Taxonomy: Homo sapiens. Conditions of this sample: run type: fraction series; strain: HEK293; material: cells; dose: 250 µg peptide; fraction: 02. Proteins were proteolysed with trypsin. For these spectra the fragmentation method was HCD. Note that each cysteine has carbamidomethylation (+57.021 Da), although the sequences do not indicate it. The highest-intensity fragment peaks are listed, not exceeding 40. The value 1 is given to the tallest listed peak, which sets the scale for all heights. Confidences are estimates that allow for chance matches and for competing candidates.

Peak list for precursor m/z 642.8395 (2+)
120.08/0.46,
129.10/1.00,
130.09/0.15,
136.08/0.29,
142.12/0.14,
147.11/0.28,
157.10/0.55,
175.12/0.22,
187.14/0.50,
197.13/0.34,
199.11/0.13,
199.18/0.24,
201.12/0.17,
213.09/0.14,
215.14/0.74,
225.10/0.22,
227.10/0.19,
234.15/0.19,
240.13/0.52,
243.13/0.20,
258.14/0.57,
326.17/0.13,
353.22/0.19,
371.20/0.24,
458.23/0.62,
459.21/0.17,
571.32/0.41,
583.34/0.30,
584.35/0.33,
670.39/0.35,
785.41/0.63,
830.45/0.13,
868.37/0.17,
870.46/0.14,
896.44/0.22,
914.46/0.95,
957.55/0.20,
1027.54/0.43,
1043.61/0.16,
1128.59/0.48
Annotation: y1 +K = 147.11 | y2 +S = 234.15 | y4 +SH = 458.23 | y5 +I = 571.32 | y6 +V = 670.39 | y7 +D = 785.41 | y8 +E = 914.46 | y9 +L = 1027.54 | y10 +T = 1128.59 | b1 +(carb)-I = 157.10 | b2 +T = 258.14 | y1-NH3 = 130.09 | y8-H2O = 896.44 | b2-H2O = 240.13 | a1 = 129.10 | int TL-CO = 187.14 | int TL-H2O = 197.13 | int IS = 201.12 | int TL = 215.14 | int SH = 225.10 | int LE = 243.13 | int TLED = 459.21
First choice: (carb)-ITLEDVISHSK
Match probability: 0.99
Calculated mass: 1283.6721 Da
Cleavages seen: 9 of 10
Protein: Ras GTPase-activating-like protein IQGAP2 (IQGAP2, Q13576)
Position in protein: 840-850
Protein's organism: Homo sapiens
Precursor neutral mass: 1283.664 Da
Residues the ladder does not order: S8-H9